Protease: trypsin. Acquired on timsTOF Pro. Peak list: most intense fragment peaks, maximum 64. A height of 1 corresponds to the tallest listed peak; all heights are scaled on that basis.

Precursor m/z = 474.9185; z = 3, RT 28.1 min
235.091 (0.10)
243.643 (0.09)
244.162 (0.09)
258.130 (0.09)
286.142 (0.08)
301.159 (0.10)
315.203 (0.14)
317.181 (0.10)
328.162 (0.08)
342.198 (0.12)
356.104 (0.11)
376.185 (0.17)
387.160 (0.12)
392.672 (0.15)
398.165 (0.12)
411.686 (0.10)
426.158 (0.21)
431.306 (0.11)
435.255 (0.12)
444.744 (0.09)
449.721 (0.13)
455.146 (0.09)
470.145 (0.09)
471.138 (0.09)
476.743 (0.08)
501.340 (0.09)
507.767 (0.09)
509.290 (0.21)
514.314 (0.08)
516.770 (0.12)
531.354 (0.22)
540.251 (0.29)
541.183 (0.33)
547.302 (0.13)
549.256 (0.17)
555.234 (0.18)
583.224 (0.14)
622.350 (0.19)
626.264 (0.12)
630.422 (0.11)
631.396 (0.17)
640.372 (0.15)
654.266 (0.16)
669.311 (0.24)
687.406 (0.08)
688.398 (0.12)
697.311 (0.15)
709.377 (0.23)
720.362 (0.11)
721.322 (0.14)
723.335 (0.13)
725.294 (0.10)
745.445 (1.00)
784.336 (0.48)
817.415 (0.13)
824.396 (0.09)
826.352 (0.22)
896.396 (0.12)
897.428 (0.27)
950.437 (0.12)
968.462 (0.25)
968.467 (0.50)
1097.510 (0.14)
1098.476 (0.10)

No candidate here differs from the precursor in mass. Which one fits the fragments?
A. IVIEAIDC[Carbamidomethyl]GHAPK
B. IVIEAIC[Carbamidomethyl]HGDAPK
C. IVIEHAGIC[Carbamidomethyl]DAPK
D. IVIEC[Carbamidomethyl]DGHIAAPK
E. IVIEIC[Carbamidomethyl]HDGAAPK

Option: A; peptide: IVIEAIDC[Carbamidomethyl]GHAPK.

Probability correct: 99%
Assigned peaks:
y2 +PK 244.16
y3 +A 315.20
y5 +GH 509.29
y6 +C[Carbamidomethyl] 669.31
y7 +D 784.34
y7 2+ 392.67
y8 +I 897.43
y9 +A 968.46
y10 +E 1097.51
y10 2+ 549.26
y9-H2O 950.44
y10-H2O 2+ 540.25
int. C[Carbamidomethyl]GHA 426.16
int. DC[Carbamidomethyl]GH 470.15